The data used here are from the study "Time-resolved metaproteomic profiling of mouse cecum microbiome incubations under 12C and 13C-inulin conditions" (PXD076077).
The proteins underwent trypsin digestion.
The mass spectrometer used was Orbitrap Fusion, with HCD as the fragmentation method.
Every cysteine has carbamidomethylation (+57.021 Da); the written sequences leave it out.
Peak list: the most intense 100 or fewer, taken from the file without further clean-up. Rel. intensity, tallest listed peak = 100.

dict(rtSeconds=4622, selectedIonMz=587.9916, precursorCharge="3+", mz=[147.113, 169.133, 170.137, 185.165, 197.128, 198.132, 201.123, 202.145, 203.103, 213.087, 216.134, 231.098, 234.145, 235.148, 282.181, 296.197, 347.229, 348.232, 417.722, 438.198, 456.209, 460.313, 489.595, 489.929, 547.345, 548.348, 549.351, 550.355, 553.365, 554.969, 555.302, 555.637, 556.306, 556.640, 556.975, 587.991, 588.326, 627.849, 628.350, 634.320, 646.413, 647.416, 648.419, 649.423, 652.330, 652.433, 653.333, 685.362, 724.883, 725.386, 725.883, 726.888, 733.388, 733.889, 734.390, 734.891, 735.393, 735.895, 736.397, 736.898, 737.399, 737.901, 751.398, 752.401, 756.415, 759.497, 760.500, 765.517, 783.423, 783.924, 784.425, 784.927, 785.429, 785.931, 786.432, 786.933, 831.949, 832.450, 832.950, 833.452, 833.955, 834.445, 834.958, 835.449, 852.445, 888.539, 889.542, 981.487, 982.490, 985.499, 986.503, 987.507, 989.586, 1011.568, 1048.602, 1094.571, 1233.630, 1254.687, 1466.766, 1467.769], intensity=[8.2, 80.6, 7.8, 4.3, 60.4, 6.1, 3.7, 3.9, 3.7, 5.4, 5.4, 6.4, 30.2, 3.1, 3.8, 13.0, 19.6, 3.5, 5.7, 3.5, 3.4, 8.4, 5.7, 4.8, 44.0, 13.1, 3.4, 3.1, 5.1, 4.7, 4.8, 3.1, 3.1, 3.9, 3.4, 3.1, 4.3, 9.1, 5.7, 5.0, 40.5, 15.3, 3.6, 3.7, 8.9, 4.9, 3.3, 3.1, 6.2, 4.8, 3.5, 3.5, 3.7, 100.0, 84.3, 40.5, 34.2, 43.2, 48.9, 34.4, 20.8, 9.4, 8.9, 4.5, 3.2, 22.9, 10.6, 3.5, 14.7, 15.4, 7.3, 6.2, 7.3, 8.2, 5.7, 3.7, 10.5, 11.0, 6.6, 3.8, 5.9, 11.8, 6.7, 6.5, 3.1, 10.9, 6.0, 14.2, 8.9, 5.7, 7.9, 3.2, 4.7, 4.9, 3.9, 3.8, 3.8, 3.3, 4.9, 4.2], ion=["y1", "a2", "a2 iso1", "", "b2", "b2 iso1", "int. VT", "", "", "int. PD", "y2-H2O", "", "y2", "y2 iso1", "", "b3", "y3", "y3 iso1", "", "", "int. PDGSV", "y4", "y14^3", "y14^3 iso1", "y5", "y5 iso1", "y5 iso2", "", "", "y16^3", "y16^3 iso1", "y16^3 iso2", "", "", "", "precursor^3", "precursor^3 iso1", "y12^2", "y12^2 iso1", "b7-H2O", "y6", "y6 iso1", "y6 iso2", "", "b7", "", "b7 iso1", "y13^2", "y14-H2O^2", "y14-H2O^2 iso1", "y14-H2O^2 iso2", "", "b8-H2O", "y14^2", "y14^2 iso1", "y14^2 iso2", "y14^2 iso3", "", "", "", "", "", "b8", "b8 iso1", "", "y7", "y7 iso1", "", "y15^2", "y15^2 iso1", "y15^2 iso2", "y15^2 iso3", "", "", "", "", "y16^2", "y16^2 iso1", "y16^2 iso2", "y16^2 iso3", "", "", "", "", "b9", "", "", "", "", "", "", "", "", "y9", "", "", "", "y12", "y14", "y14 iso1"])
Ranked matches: {"VPVPDGSVTELVSILSK and a sodium ion in place of a proton (+21.982 Da), position not fixed by the fragments": 0.90}
Observed mass: 1760.953 Da